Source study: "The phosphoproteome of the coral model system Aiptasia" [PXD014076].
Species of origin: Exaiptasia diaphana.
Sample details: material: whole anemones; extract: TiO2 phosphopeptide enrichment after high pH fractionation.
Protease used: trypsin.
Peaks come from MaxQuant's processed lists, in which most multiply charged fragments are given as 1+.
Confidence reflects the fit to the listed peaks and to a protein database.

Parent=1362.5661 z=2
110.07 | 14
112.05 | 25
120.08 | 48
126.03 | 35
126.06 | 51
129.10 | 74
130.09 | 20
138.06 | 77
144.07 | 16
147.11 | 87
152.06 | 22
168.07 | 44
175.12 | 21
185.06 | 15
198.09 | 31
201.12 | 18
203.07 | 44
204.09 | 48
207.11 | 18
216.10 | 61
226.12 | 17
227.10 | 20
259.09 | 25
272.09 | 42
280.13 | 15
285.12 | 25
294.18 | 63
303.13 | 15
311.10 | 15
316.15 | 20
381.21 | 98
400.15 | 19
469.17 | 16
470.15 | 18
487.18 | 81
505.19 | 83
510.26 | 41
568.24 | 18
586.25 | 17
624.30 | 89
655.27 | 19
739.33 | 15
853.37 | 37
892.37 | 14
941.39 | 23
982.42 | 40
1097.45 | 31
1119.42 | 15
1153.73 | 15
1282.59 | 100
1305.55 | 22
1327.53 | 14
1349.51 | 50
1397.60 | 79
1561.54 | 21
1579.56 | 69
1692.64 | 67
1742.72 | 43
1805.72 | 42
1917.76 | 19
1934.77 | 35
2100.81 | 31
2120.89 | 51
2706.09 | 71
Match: DSSQSVSVEIIDDTEDENDNESFK with a sodium ion in place of a proton (+21.982 Da); the site is not settled
Estimated confidence: 0.90
Protein: Calx-beta domain-containing protein (A0A913X3T9) | Location: 256-279 | Taxon: Exaiptasia diaphana | Precursor neutral mass: 2723.118 Da
Explained peaks: 120.08 = imm F, 129.10 = y1-H2O, 130.09 = y1-NH3, 147.11 = y1, 185.06 = b2-H2O, 198.09 = int. SQ-H2O, 203.07 = b2, 216.10 = int. SQ, 272.09 = b3-H2O, 285.12 = int. SSQ-H2O, 294.18 = y2, 303.13 = int. SSQ, 316.15 = int. SVE, 381.21 = y3, 400.15 = b4-H2O, 487.18 = b5-H2O, 505.19 = b5, 510.26 = y4, 586.25 = b6-H2O, 624.30 = y5, 739.33 = y6, 853.37 = y7, 982.42 = y8, 1097.45 = y9, 1282.59 = b12, 1327.53 = y11, 1397.60 = b13, 1561.54 = y13-H2O, 1579.56 = y13, 1692.64 = y14, 1742.72 = b16, 1805.72 = y15, 1917.76 = y16-NH3, 1934.77 = y16, 2100.81 = b19, 2120.89 = y18